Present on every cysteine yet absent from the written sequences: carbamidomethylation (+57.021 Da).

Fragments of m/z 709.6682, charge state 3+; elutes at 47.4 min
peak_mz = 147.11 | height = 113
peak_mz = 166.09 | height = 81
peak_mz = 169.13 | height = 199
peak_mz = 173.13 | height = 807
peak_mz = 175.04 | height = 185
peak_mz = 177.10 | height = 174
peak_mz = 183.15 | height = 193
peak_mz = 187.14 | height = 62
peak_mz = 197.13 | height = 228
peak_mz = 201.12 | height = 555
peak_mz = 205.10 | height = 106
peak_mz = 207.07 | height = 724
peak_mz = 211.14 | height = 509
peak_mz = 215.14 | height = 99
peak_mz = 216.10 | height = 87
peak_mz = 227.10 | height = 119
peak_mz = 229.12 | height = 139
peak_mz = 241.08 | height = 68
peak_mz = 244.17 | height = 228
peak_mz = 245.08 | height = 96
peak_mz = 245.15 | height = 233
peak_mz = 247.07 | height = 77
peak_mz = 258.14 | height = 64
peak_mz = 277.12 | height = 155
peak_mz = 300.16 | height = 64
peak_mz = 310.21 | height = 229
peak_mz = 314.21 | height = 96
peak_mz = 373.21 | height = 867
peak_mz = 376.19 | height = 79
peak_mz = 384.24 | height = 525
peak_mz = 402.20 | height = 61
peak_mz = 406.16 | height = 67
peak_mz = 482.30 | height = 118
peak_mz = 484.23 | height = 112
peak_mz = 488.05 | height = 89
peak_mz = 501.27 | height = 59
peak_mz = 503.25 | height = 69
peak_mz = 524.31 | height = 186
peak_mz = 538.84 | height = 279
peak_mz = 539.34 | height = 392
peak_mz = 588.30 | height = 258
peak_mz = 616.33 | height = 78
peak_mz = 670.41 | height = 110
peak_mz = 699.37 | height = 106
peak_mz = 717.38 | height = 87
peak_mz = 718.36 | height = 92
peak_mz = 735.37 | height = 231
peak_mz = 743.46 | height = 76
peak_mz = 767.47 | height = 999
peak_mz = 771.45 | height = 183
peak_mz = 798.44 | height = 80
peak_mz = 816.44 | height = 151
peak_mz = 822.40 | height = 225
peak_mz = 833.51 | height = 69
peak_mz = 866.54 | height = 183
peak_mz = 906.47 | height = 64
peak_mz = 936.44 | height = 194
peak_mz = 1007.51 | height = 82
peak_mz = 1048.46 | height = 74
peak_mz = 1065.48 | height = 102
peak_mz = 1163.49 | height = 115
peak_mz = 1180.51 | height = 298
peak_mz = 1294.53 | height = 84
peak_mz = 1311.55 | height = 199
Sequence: TVLTSTNVMDENSFSQPEK
Confidence in the match: high, 99%
Mods: none
Formula: C89H143N23O35S
Theoretical neutral mass: 2125.9838 Da
Intensity explained: 39%
Cleavages seen: 13 of 18
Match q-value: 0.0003
Precursor neutral mass: 2125.983 Da
Stretches of unproven order: T1-V2, T4-N7, P17-E18
Identified fragments:
147.11,y1
173.13,a2
201.12,b2
258.14,y2-H2O
314.21,b3
373.21,y3
402.20,int(STNV)
484.23,y4-NH3
501.27,y4
588.30,y5
699.37,b7-H2O
717.38,b7
735.37,y6
798.44,b8-H2O
816.44,b8
822.40,y7
936.44,y8
1048.46,y9-NH3
1065.48,y9
1163.49,y10-NH3
1180.51,y10
1294.53,y11-NH3
1311.55,y11

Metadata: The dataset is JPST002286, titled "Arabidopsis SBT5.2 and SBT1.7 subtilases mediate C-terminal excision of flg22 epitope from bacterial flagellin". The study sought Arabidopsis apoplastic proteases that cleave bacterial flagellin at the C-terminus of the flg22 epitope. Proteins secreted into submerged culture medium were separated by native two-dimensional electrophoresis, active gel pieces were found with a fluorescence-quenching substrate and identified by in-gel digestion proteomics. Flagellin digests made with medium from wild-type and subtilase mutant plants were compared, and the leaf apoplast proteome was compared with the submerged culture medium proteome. Recorded for this sample: organism: Arabidopsis thaliana; strain: Columbia; material: leaf apoplastic fluid; genotype: wild type; extract: Lys-C/trypsin digest. For digestion, trypsin was used. Data were collected with HCD fragmentation on Q Exactive.